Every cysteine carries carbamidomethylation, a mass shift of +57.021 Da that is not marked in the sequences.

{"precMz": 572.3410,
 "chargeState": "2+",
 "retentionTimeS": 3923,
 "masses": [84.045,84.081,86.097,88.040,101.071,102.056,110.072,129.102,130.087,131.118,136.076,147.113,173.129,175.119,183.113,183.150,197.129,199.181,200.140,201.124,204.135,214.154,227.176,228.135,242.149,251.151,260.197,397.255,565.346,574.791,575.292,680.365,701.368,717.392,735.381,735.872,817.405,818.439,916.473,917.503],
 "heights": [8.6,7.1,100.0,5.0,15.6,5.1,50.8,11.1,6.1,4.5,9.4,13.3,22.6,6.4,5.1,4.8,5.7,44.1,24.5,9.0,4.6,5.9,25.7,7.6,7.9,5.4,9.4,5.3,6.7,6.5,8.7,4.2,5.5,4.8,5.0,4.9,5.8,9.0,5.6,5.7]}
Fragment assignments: 147.11 [y1 +K] | 204.14 [y2 +G] | 717.39 [y8] | 818.44 [y9 +T] | 917.50 [y10 +V] | 227.18 [b2 +IL] | 129.10 [y1-H2O] | 130.09 [y1-NH3] | 199.18 [a2] | 173.13 [VT-CO internal] | 183.11 [VT-H2O internal] | 201.12 [VT internal] | 228.14 [GIG internal] | 84.05 [Imm-Q-NH3] | 84.08 [Imm-K-NH3] | 86.10 [Imm-L/I] | 101.07 [Imm-Q]
Putative IDs:
#1 ILVTGASQGIGK (prob. 0.90)
Modifications: none
Molecular formula: C50H90N14O16
Explained intensity: 60%
Protein's organism: Caenorhabditis elegans

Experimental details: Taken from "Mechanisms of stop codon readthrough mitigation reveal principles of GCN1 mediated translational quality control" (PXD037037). The study's record names Caenorhabditis elegans and Homo sapiens. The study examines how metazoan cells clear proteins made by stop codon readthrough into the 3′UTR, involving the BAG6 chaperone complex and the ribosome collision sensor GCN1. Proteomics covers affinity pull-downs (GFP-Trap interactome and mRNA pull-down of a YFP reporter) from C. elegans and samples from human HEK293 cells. Cleaved with trypsin. The fragmentation method was HCD, and the measurements were made on Q Exactive HF.